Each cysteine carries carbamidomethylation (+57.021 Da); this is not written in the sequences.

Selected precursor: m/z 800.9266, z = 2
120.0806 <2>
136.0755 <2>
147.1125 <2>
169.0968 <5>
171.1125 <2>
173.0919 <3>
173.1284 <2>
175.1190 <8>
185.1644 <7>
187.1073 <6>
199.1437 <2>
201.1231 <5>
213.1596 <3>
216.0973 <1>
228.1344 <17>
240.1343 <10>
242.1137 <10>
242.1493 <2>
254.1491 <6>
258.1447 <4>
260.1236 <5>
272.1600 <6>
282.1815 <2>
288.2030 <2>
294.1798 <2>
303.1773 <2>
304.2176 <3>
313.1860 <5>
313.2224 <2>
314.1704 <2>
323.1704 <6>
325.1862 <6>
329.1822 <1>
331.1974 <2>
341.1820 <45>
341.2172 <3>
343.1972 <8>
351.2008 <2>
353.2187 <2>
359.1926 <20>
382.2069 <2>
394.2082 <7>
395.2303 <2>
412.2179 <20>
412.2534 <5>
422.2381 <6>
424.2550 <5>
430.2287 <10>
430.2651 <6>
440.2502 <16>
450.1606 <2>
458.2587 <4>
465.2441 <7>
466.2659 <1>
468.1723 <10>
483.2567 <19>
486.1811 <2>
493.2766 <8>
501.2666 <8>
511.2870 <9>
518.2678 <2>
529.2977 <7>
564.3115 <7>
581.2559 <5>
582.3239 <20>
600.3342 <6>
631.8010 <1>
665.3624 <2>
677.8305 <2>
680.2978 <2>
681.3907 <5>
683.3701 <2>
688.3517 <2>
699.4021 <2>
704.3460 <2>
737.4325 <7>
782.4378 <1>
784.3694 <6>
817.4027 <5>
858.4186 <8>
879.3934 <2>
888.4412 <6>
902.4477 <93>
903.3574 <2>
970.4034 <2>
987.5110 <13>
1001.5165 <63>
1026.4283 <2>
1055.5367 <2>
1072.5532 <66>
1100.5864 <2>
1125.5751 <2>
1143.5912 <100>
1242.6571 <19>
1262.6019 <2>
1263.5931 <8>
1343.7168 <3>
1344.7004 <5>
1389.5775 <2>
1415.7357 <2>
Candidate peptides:
  VSATVAAVTPWSGAQR (99%)
Elemental formula: C70H113N21O22
Matched intensity: 69%
Backbone bonds with an ion: 11 of 15
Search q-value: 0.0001
From protein: Ribosomal RNA small subunit methyltransferase G (rsmG, Q55787)
Residues: 218-233
Protein's organism: Synechocystis sp.
Order taken from the database: V1-S2, T9-P10, S12-A14
Fragment assignments: 169.0968 (b2-H2O+) | 171.1125 (int. VA) | 173.0919 (int. AT) | 173.1284 (int. TV-CO) | 175.1190 (y1+) | 187.1073 (b2+) | 201.1231 (int. TV) | 216.0973 (int. SGA) | 240.1343 (b3-H2O+) | 242.1137 (int. SAT-H2O) | 242.1493 (int. VAA) | 254.1491 (int. ATV-H2O) | 258.1447 (b3+) | 260.1236 (int. SAT) | 272.1600 (int. ATV) | 303.1773 (y2+) | 331.1974 (a4+) | 341.1820 (b4-H2O+) | 341.2172 (int. VAAV) | 343.1972 (int. ATVA) | 359.1926 (b4+) | 430.2651 (a5+) | 440.2502 (b5-H2O+) | 458.2587 (b5+) | 501.2666 (y9++) | 511.2870 (b6-H2O+) | 518.2678 (y5+) | 529.2977 (b6+) | 582.3239 (b7-H2O+) | 600.3342 (b7+) | 681.3907 (b8-H2O+) | 699.4021 (b8+) | 704.3460 (y6+) | 782.4378 (b9-H2O+) | 784.3694 (y7-NH3+) | 902.4477 (y8+) | 1001.5165 (y9+) | 1072.5532 (y10+) | 1125.5751 (y11-H2O+) | 1143.5912 (y11+) | 1242.6571 (y12+) | 1343.7168 (y13+)

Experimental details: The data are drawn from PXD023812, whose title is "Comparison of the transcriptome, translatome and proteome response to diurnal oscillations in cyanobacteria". Taxonomy: Synechocystis sp. PCC 6803 substr. GT-I. Sample conditions: strain: PCC 6803 substrain GT-I; material: cells; medium: BG-11; setting: turbidostat photobioreactor, artificial day-night light regime, 7% CO2. Digest: trypsin. Fragment spectra were generated by HCD and measured on Q Exactive HF.